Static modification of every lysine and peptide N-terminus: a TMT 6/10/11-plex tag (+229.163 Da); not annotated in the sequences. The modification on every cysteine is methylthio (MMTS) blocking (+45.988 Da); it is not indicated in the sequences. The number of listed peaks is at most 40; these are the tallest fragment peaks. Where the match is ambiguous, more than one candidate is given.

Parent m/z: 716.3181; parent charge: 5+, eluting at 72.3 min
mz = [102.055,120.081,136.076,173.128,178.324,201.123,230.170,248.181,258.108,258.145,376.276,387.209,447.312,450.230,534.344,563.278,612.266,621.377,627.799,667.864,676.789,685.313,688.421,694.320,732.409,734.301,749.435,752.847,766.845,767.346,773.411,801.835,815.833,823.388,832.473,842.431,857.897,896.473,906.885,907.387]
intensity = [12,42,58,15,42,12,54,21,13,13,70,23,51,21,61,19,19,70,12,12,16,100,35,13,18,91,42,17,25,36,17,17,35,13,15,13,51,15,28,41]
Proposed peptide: RGTGGDS(ph)GPEEDYLSLGAEACNFM(ox)QSSAK
How sure: 0.99
Also possible: none close
Molecular formula: C139[13C]8H232N37[15N]2O56PS3; Calculated monoisotopic mass: 3576.5614 Da; Intensity explained: 84%; Neutral mass: 3576.554 Da
Matched peaks: 102.06 [imm(E)], 120.08 [imm(F)], 136.08 [imm(Y)], 173.13 [internal LS-CO], 201.12 [internal LS], 230.17 [cleaved tag], 258.11 [internal GAE], 258.15 [internal SLG], 376.28 [y1], 387.21 [b6(2+)], 447.31 [y2], 450.23 [b8-H3PO4(2+)], 534.34 [y3], 563.28 [b10-H3PO4(2+)], 612.27 [b10(2+)], 621.38 [y4], 627.80 [b11-H3PO4(2+)], 676.79 [b11(2+)], 685.31 [b12-H3PO4(2+)], 732.41 [y5-NH3], 734.30 [b12(2+)], 749.44 [y5], 766.85 [b13-H3PO4(2+)], 767.35 [b13-H3PO4(2+) 13C], 773.41 [b6], 815.83 [b13(2+)], 823.39 [b14-H3PO4(2+)], 832.47 [y6-CH4SO], 842.43 [b7-H3PO4], 896.47 [y6], 906.89 [b15-H2O(2+)], 907.39 [b15-H2O(2+) 13C]

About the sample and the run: The sample originates from Mus musculus. Tissue proteins extracted, trypsin digested, TMT 10-plex labeled and pooled; acetyl-lysine immunoaffinity enrichment, then TiO2 phosphopeptide enrichment of flow-through; 2D nanoLC-MS/MS on Dionex UltiMate 3000 with Orbitrap Fusion Lumos, MS2 quantification. Sample details: strain: C57BL/6J; material: quadriceps muscle; extract: TiO2 phosphopeptide enrichment (acetyl-lysine flow-through); sex: female; mixed groups: young, aged, aged + Corylin, pooled reference. Peptides were produced with trypsin as the protease. What were the spectra measured on? Orbitrap Fusion Lumos.